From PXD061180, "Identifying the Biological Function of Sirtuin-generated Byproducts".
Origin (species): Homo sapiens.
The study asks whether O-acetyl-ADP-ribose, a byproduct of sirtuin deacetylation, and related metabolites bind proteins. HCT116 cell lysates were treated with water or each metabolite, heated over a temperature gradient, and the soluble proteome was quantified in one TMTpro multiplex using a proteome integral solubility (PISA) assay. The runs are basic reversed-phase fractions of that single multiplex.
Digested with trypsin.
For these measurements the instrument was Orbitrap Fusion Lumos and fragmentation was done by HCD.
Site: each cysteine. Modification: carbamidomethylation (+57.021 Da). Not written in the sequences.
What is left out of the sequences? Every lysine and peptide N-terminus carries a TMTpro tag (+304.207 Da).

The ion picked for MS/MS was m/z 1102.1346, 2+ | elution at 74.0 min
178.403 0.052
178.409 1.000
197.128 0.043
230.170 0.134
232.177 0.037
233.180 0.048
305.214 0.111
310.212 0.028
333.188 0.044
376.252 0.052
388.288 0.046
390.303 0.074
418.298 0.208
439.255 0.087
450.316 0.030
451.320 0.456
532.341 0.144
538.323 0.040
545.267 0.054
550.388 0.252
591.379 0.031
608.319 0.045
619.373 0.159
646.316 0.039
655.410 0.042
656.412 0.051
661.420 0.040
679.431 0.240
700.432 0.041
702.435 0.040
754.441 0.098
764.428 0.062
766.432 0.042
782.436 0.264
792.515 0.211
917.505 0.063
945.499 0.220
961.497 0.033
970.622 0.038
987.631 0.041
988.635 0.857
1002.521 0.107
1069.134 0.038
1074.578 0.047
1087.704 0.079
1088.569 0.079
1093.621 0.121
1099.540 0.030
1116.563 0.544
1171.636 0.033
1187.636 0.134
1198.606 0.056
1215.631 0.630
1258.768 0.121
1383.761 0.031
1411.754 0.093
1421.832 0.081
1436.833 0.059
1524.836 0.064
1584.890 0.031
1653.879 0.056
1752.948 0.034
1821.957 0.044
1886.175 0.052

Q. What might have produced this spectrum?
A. LNSYYGNVPVIEVK
Certainty: confident

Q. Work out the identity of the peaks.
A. 197.13 is int VP; 305.21 is tag ion; 310.21 is int PVI; 390.30 is a1; 418.30 is b1; 439.26 is int PVIE; 451.32 is y1; 532.34 is b2; 538.32 is int PVIEV; 550.39 is y2; 591.38 is a3; 619.37 is b3; 661.42 is y3-H2O; 679.43 is y3; 754.44 is a4; 764.43 is b4-H2O; 782.44 is b4; 792.52 is y4; 917.51 is a5; 945.50 is b5; 970.62 is y6-H2O; 988.64 is y6; 1002.52 is b6; 1087.70 is y7; 1088.57 is a7; 1093.62 is precursor-NH3++; 1099.54 is b7-NH3; 1116.56 is b7; 1187.64 is a8; 1198.61 is b8-NH3; 1215.63 is b8; 1258.77 is y9; 1383.76 is a10; 1411.75 is b10; 1421.83 is y10; 1524.84 is b11; 1584.89 is y11; 1653.88 is b12; 1752.95 is b13

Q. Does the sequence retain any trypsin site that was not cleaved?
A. Missed cleavages: none.

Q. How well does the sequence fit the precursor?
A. Theoretical m/z = 1102.1346, thus error = 0.0 ppm.

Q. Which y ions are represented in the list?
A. y1, y2, y3, y4, y6, y7, y9, y10 and y11.